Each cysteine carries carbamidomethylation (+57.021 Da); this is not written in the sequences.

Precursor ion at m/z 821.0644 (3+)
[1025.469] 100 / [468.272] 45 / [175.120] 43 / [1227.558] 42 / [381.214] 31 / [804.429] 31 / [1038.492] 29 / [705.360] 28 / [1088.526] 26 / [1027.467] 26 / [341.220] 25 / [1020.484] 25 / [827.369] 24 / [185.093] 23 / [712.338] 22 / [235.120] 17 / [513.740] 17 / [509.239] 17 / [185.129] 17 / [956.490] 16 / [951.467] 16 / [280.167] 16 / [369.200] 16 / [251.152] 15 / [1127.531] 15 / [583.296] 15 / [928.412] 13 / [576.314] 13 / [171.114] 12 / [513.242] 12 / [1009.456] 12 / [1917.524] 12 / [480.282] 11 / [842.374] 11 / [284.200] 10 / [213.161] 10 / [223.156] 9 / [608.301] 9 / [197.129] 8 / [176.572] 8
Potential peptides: {"VPHLEEVM[Oxidation]SPVTTPTDEDVGHR": "99%"}
Mods: oxidation on M8 | Molecular formula: C104H165N29O38S | Intensity explained: 66% | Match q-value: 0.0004 | Source protein: Protein Aster-B (Gramd1b, Q80TI0) | Protein positions: 573-594 | Species: Mus musculus | Measured neutral mass: 2460.171 Da
Fragment assignments: 175.120 = y1, 369.200 = y3, 468.272 = y4, 583.296 = y5, 712.338 = y6, 827.369 = y7, 928.412 = y8, 1025.469 = y9, 513.242 = y9 2+, 1227.558 = y11, 197.129 = b2, 576.314 = b5, 705.360 = b6, 804.429 = b7, 951.467 = b8, 1038.492 = b9, 1020.484 = b9-H2O, 185.093 = internal SP, 223.156 = internal HL-CO, 235.120 = internal PH, 251.152 = internal HL, 509.239 = internal HLEE

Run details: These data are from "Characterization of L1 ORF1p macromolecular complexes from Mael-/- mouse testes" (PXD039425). Source organism: Mus musculus. Recorded for this sample: strain: C57BL/6; material: testis extract; genotype: Mael knockout; time: 3 months of age; treatment: anti-ORF1p immunoprecipitation; rnase treatment: none. The enzyme used for digestion was trypsin. Acquisition: HCD on Q Exactive.